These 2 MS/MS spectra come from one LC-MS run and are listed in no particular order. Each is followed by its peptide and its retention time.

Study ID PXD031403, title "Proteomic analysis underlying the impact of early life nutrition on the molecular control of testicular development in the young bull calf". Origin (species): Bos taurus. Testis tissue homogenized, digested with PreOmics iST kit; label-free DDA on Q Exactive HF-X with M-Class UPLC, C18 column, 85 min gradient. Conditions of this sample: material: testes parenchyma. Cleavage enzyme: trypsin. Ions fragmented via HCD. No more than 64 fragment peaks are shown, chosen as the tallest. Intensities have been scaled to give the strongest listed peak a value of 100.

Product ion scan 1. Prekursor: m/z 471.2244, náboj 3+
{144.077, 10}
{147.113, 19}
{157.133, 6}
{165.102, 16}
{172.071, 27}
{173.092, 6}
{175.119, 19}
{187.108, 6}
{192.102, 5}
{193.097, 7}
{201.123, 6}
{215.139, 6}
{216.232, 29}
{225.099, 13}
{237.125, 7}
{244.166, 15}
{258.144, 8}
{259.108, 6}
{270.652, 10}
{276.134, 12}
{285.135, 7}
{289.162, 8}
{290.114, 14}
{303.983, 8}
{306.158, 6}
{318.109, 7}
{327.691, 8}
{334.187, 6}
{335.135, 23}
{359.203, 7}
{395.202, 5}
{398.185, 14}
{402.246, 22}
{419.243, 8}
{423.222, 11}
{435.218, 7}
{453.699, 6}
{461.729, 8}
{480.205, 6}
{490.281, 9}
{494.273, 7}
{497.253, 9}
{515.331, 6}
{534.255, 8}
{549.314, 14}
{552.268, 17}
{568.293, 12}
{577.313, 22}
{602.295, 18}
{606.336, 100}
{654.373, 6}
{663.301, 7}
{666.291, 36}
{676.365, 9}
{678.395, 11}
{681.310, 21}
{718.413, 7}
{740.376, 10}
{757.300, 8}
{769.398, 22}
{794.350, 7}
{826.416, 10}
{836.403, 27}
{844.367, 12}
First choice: LM(ox)HVAYEEFEK
Match confidence: secure
Marked peaks:
  147.113 y1
  423.222 y3
  552.268 y4
  681.310 y5
  844.367 y6
  398.185 b3
  497.253 b4
  568.293 b5
  258.144 y2-H2O
  534.255 y4-H2O
  663.301 y5-H2O
  334.187 b3-CH4SO
Eluted at 43.9 min

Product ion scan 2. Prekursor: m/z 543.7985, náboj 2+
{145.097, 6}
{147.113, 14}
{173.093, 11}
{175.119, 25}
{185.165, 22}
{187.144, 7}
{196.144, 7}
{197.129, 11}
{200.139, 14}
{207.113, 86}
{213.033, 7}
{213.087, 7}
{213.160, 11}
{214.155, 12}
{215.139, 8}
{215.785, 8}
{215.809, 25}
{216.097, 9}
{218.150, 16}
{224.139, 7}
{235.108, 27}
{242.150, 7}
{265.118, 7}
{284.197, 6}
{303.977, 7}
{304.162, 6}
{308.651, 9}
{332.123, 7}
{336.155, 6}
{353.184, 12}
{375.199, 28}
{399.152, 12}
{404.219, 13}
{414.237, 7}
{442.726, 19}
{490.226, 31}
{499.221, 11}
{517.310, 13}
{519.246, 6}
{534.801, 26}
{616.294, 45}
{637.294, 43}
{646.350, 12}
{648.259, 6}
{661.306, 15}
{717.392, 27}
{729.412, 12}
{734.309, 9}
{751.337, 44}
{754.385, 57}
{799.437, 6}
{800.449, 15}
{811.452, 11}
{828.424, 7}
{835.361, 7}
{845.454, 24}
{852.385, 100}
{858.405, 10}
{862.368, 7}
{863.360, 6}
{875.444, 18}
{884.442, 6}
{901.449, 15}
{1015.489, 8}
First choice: QLQAELQTR
Match confidence: secure
Marked peaks:
  175.119 y1
  404.219 y3
  517.310 y4
  646.350 y5
  717.392 y6
  845.454 y7
  242.150 b2
  828.424 y7-NH3
  224.139 b2-H2O
  353.184 b3-NH3
  214.155 a2
  534.801 parent-H2O++
Another precursor seems to contribute: GTVRPAGDFNPDADAK/3 at m/z 544.27, with y1 147.113, y2 218.150, y6 616.294, b8 754.385, b9 901.449, b10 1015.489
Eluted at 33.1 min